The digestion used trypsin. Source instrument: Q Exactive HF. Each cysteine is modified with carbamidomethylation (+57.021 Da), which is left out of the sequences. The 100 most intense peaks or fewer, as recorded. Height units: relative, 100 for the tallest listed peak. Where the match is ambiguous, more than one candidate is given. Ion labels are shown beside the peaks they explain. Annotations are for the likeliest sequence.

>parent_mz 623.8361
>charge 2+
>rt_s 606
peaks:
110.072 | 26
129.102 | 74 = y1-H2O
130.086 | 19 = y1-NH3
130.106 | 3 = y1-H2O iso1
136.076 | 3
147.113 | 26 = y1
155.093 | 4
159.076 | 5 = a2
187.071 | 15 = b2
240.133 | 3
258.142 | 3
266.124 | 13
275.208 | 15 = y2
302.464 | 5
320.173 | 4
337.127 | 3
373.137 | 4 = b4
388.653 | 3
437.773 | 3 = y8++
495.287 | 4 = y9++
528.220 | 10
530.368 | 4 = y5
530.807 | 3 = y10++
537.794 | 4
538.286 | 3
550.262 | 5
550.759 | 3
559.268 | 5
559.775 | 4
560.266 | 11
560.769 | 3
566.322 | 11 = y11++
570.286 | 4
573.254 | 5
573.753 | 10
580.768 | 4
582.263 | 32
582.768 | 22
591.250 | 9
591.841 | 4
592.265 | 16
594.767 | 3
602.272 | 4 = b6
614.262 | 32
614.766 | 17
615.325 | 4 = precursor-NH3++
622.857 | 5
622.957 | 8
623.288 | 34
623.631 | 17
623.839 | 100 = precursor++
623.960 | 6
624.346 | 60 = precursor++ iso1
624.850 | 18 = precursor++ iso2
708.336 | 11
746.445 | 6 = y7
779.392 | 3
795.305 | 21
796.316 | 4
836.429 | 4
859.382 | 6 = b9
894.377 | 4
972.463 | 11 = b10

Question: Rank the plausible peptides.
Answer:
1. DAADKTDAAIKK: near certain, 99%